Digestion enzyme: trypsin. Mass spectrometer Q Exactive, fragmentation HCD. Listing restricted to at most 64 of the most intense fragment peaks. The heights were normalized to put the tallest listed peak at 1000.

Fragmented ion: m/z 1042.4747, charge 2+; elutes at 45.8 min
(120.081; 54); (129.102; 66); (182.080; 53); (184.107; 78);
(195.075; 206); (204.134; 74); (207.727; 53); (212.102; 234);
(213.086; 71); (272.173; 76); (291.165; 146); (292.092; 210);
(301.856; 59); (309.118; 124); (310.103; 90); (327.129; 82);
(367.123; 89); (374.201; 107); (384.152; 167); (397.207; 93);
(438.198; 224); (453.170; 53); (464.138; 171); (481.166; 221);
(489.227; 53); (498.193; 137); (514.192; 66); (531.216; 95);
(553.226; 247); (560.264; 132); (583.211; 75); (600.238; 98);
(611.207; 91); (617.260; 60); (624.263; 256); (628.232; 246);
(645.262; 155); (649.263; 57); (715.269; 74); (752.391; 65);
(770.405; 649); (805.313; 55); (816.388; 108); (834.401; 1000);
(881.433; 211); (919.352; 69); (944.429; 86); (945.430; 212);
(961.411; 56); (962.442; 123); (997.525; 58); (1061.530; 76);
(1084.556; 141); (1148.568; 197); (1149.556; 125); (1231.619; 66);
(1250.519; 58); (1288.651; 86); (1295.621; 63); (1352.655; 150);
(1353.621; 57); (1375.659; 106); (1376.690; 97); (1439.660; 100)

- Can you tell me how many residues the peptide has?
  Residues: 20.

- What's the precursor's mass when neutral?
  2082.935 Da; that is (m/z − 1.00728) times 2.

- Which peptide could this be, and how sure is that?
  #1 NPDGNFSGFSVQPLADM[+15.9949]SGK (confidence 99%)

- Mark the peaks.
  imm. F 120.081
y1-H2O 129.102
a2 184.107
b2-NH3 195.075
y2 204.134
b2 212.102
internal PD 213.086
y3 291.165
b3-H2O 309.118
b3-NH3 310.103
b3 327.129
b4-NH3 367.123
y4-CH4SO 374.201
b4 384.152
internal PLAD 397.207
y4 438.198
b5-NH3 481.166
y5-CH4SO 489.227
b5 498.193
internal PDGNF 531.216
y5 553.226
y6-CH4SO 560.264
y6 624.263
b6-NH3 628.232
b6 645.262
b7-NH3 715.269
y8-CH4SO 770.405
y8-H2O 816.388
y8 834.401
b9-NH3 919.352
y9-NH3 945.430
y10-CH4SO 997.525
y10 1061.530
y11-CH4SO 1084.556
y11 1148.568
b12 1250.519
y13-CH4SO 1288.651
y12 1295.621
y13 1352.655
y14 1439.660